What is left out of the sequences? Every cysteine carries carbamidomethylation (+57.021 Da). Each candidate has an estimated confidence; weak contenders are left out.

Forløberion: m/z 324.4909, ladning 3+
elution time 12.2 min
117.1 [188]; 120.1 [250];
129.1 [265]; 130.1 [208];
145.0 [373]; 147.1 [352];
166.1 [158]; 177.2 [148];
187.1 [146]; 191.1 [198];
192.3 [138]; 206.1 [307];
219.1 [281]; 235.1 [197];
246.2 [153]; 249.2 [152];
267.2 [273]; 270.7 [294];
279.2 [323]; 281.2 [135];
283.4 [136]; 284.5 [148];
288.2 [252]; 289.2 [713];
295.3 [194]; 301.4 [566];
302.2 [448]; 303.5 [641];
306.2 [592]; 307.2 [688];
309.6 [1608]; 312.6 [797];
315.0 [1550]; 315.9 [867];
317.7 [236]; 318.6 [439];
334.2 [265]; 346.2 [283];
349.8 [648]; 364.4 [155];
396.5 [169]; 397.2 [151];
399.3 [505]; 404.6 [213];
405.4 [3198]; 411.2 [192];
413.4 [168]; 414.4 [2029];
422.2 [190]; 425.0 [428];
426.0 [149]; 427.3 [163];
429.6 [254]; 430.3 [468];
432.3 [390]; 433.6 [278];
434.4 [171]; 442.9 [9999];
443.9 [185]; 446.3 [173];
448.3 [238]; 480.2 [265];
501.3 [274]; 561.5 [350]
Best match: SGEHEWVK (confidence 99%)
Modified residues: none
Bond coverage: 4 of 7
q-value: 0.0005
Protein: Glycine cleavage system H protein (gcvH, O32174)
Protein positions: 10-17
Measured neutral mass: 970.451 Da
Cleavage: one end was not made by the enzyme
Fragment ions:
y1	147.1
y3	432.3
y6^2+	414.4
y7^2+	442.9
b2	145.0
y6-H2O^2+	405.4

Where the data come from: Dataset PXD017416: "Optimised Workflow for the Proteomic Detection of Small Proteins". Sample organism: Bacillus subtilis subsp. subtilis str. 168. Sample details: strain: 168 trp+; material: cells (intracellular proteins); extract: Lys-C digest; method: LTQ Orbitrap Elite, CID. Fragmentation by CID. Fragment m/z values are accurate only to about 0.5.